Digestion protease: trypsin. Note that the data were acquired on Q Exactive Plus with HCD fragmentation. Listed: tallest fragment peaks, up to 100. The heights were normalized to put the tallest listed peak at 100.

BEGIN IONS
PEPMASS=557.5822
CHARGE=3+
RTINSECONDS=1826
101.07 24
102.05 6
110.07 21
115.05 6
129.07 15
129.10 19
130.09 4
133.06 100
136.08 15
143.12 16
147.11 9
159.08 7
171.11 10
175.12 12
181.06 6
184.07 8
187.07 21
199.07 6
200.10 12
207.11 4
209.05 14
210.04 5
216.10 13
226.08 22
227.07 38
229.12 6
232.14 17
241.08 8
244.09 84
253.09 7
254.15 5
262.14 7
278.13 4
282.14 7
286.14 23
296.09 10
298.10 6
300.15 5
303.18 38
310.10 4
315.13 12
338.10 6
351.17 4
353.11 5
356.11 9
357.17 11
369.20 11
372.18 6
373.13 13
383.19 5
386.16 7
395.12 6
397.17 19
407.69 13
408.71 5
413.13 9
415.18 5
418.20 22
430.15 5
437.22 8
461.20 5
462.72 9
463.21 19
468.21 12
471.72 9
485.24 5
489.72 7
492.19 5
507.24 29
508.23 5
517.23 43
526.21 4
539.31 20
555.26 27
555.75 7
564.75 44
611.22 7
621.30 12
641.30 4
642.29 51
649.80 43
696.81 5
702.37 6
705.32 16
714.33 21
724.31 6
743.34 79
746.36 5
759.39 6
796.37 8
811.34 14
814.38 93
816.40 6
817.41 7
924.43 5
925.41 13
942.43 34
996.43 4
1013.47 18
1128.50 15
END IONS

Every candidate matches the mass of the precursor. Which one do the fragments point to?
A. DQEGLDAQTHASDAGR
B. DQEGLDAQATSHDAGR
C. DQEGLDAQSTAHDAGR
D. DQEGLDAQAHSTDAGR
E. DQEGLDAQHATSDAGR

Option B. Matched b and y ions by option: 19 for A, 22 for B, 20 for C, 20 for D and 18 for E.

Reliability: firm, 99%
Assigned peaks: [(175.12, "y1"), (232.14, "y2"), (303.18, "y3"), (418.20, "y4"), (555.26, "y5"), (278.13, "y5++"), (642.29, "y6"), (743.34, "y7"), (814.38, "y8"), (407.69, "y8++"), (942.43, "y9"), (471.72, "y9++"), (1013.47, "y10"), (507.24, "y10++"), (1128.50, "y11"), (564.75, "y11++"), (621.30, "y12++"), (649.80, "y13++"), (714.33, "y14++"), (244.09, "b2"), (373.13, "b3"), (430.15, "b4"), (796.37, "y8-H2O"), (925.41, "y9-NH3"), (462.72, "y9-H2O++"), (463.21, "y9-NH3++"), (555.75, "y11-H2O++"), (705.32, "y14-H2O++"), (226.08, "b2-H2O"), (227.07, "b2-NH3"), (356.11, "b3-NH3"), (413.13, "b4-NH3"), (526.21, "b5-NH3"), (216.10, "a2"), (129.07, "int(AG)"), (143.12, "int(GL-CO)"), (159.08, "int(EG-CO)"), (171.11, "int(GL)"), (187.07, "int(EG)"), (200.10, "int(AQ)"), (229.12, "int(LD)"), (253.09, "int(HD)"), (282.14, "int(EGL-H2O)"), (286.14, "int(GLD)"), (300.15, "int(EGL)"), (315.13, "int(QEG)"), (357.17, "int(GLDA)"), (386.16, "int(DAQA)"), (415.18, "int(EGLD)"), (101.07, "Imm-Q"), (102.05, "Imm-E"), (110.07, "Imm-H")]